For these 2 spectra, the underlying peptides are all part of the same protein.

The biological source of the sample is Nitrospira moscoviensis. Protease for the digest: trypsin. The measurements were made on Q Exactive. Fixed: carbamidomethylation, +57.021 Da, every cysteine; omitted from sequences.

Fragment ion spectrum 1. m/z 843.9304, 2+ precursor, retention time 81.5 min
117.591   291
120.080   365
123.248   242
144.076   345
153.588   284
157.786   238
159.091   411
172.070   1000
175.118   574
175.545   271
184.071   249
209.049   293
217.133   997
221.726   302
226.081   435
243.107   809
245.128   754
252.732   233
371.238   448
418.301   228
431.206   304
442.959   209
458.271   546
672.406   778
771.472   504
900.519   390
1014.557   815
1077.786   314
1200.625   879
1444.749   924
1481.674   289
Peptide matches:
1) NGAPFWNEVTLSPVR 0.99
Ion assignments:
- 175.118: y1 +R
- 371.238: y3 +PV
- 458.271: y4 +S
- 672.406: y6 +TL
- 771.472: y7 +V
- 900.519: y8 +E
- 1014.557: y9 +N
- 1200.625: y10 +W
- 1444.749: y12 +PF
- 172.070: b2 +NG
- 243.107: b3 +A
- 226.081: b3-NH3
- 144.076: a2
- 217.133: internal PF-CO
- 245.128: internal PF
- 431.206: internal PFW
- 120.080: F immonium
- 159.091: W immonium

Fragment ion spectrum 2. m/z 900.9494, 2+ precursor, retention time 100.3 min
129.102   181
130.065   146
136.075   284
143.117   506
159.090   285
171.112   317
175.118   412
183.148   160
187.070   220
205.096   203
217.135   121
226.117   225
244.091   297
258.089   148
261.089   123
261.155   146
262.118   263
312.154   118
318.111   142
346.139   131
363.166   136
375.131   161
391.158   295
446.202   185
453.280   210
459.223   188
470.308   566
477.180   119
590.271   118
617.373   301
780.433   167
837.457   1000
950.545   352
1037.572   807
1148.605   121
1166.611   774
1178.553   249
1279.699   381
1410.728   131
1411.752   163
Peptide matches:
1) FGGEMLESLGYFPVVR 0.99
Ion assignments:
- 175.118: y1 +R
- 470.308: y4 +PVV
- 617.373: y5 +F
- 780.433: y6 +Y
- 837.457: y7 +G
- 950.545: y8 +L
- 1037.572: y9 +S
- 1166.611: y10 +E
- 1279.699: y11 +L
- 1410.728: y12 +M
- 205.096: b2 +FG
- 262.118: b3 +G
- 391.158: b4 +E
- 453.280: y4-NH3
- 1148.605: y10-H2O
- 363.166: a4
- 143.117: internal LG-CO
- 171.112: internal LG
- 187.070: internal GE
- 244.091: internal GGE
- 261.089: internal EM
- 318.111: internal GEM
- 375.131: internal GGEM
- 136.075: Y immonium

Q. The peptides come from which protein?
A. histidine kinase (NITMOv2_0173, A0A0K2G6N9).

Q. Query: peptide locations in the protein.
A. NGAPFWNEVTLSPVR (114-128), FGGEMLESLGYFPVVR (822-837).

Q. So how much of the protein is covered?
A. They cover 31 of 956 residues (3%).